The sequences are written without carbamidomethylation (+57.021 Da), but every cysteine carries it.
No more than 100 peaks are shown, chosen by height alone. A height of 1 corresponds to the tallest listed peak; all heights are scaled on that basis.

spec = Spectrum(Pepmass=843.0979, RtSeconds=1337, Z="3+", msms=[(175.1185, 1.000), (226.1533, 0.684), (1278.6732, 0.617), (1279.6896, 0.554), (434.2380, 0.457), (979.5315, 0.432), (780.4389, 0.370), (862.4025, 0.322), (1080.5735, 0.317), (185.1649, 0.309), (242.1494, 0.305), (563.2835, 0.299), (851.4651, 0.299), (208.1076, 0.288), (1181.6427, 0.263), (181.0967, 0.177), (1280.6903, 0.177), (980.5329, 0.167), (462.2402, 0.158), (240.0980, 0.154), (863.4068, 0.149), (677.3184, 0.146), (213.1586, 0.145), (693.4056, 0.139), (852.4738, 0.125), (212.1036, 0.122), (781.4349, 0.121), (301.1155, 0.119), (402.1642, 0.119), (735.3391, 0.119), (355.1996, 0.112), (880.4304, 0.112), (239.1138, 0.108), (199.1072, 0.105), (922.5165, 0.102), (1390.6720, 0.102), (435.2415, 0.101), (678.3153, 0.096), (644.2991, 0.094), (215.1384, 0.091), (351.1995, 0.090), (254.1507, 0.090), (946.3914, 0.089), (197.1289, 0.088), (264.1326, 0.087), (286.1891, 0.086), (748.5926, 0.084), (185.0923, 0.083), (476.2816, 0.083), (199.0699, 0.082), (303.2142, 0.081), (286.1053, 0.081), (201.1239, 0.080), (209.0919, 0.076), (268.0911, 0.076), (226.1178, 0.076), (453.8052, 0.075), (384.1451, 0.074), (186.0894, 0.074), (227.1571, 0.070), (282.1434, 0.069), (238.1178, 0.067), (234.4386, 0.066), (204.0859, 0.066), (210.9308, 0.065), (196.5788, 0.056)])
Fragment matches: 175.12 is y1, 303.21 is y2, 693.41 is y6, 780.44 is y7, 851.47 is y8, 922.52 is y9, 979.53 is y10, 1080.57 is y11, 1181.64 is y12, 1278.67 is y13, 226.12 is b2, 880.43 is b9, 286.19 is y2-NH3, 208.11 is b2-H2O, 209.09 is b2-NH3, 462.24 is b5-NH3, 563.28 is b6-NH3, 677.32 is b7-H2O, 735.34 is b8-NH3, 862.40 is b9-H2O, 181.10 is int(PT-H2O), 186.09 is int(GQ), 197.13 is int(PV), 199.11 is int(PT), 201.12 is int(VT), 242.15 is int(QL), 254.15 is int(GPV), 301.12 is int(N[Deamidated]GQ), 355.20 is int(GPVT), 402.16 is int(TN[Deamidated]GQ), 852.47 is y8 isotope, 863.41 is b9-H2O isotope, 980.53 is y10 isotope
Match: QPGPVTN[Deamidated]GQLQQPTTGAASGGYIKR
Assignment confidence: likely, 80%
Competing matches: QPGPVTNGQ[Deamidated]LQQPTTGAASGGYIKR [long shot, 10%]
From protein: Synaptosomal-associated protein 23 (SNAP23, O00161) | Protein's organism: Homo sapiens | Observed mass: 2526.272 Da

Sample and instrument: The sample under study is from Homo sapiens. The study asks whether protein cargo in exosomes stays ubiquitylated, by profiling the proteome and ubiquitylation sites of human urinary exosomes. Exosome proteins were fractionated and analysed as a total proteome. Ubiquitin-remnant peptides were enriched by immunoprecipitation to map ubiquitylation sites and linkage types. The sample: material: urinary exosomes. The proteins were cleaved with trypsin. Precursor fragmentation: HCD.